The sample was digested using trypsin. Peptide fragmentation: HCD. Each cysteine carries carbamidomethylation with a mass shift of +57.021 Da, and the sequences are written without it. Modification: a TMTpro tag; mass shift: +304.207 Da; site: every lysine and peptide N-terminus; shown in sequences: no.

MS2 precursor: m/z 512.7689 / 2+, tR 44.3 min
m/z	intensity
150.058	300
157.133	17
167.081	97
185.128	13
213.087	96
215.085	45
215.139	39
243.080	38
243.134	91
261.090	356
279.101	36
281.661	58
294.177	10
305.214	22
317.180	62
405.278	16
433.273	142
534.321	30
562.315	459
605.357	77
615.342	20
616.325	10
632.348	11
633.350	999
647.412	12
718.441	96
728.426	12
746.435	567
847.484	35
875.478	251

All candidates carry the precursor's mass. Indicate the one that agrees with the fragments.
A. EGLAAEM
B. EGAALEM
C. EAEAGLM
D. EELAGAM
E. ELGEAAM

The answer is B, EGAALEM. Matched b and y ions by option: 4 for A, 6 for B, 2 for C, 2 for D and 2 for E.

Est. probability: 95%
Ions assigned:
mz,ion
150.058,y1
279.101,y2
562.315,b3
633.350,b4
746.435,b5
875.478,b6
261.090,y2-H2O
615.342,b4-H2O
728.426,b5-H2O
534.321,a3
605.357,a4
718.441,a5
847.484,a6
157.133,AL-CO internal
185.128,AL internal
215.139,LE-CO internal
243.134,LE internal
305.214,whole tag